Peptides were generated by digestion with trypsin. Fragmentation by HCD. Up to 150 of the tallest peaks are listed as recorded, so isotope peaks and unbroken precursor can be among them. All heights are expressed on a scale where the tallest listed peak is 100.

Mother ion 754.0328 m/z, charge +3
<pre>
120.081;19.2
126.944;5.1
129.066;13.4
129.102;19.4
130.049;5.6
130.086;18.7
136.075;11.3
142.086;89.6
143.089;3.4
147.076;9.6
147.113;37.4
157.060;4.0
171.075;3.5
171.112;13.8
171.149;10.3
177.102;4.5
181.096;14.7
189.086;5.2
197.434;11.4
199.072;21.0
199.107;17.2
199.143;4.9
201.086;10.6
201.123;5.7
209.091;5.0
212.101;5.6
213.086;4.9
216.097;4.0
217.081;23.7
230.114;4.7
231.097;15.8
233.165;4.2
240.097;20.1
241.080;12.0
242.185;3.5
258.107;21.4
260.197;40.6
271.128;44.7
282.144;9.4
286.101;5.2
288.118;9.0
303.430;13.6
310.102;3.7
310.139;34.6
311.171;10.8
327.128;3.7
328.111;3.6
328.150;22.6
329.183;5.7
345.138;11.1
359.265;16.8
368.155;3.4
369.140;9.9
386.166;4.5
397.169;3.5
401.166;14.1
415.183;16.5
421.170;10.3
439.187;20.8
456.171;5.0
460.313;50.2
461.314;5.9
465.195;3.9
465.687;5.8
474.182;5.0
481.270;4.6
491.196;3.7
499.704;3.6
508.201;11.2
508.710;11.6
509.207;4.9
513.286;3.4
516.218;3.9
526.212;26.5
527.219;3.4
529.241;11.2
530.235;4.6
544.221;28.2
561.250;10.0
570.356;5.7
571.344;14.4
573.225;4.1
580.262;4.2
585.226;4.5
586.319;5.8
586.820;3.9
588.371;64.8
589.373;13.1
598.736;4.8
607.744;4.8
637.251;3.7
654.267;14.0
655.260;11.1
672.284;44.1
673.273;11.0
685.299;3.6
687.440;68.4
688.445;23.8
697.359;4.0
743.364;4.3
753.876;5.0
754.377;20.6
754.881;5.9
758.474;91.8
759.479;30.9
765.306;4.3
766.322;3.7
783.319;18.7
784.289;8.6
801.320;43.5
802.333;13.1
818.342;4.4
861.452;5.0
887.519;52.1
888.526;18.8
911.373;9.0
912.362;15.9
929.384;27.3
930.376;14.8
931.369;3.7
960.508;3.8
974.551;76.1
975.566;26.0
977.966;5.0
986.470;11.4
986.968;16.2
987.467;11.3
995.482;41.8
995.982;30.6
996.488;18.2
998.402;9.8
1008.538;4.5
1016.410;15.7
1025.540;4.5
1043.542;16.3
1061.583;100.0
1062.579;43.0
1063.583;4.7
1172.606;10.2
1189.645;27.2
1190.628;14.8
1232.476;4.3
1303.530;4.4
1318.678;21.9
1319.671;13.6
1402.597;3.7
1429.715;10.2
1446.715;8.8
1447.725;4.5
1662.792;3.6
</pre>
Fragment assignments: y1-H2O = 129.102, y1-NH3 = 130.086, b1 = 142.086, b1 M+1 = 143.089, y1 = 147.113, internal-AV = 171.112, internal-PT-H2O = 181.096, internal-ES-CO = 189.086, internal-ES-H2O = 199.072, internal-PT = 199.107, internal-EA = 201.086, internal-TV = 201.123, internal-QT-H2O = 212.101, internal-TE-H2O = 213.086, internal-QS = 216.097, internal-ES = 217.081, internal-QT = 230.114, internal-TE = 231.097, internal-EQ-H2O = 240.097, y2-H2O = 242.185, internal-EQ = 258.107, y2 = 260.197, b2 = 271.128, internal-SEA = 288.118, internal-EPT-H2O = 310.139, internal-VQT-H2O = 311.171, internal-SEQ-H2O = 327.128, internal-EPT = 328.150, internal-VQT = 329.183, internal-SEQ = 345.138, y3 = 359.265, internal-QEQ-H2O = 368.155, internal-QEQ = 386.166, internal-PTES = 415.183, y4 = 460.313, y4 M+1 = 461.314, internal-ESEQ = 474.182, internal-PTESE = 544.221, y5-H2O = 570.356, y5-NH3 = 571.344, b5-H2O = 580.262, y11-H2O(2+) = 586.319, y11-H2O(2+) M+1 = 586.820, y5 = 588.371, y5 M+1 = 589.373, internal-PTESEQ = 672.284, b6 = 685.299, y6 = 687.440, y6 M+1 = 688.445, y7 = 758.474, y7 M+1 = 759.479, y8 = 887.519, y8 M+1 = 888.526, y9 = 974.551, y18-H2O(2+) = 986.470, y18-NH3(2+) = 986.968, y18-NH3(2+) M+1 = 987.467, y18(2+) = 995.482, y18(2+) M+1 = 995.982, y18(2+) M+2 = 996.488, y10 = 1061.583, y10 M+1 = 1062.579, y10 M+2 = 1063.583, y11-NH3 = 1172.606, y11 = 1189.645, y12 = 1318.678, y12 M+1 = 1319.671, y13-NH3 = 1429.715
Best match: [+42.0106]-VEPTESEQEQSSEAVQTVLK, probability 99%
Modified residues: acetylation on the N-terminus
Mass error: +0.5 ppm
Matched intensity: 68%
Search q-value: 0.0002
Order not fixed by the main ion series: P3-S6, E7-Q8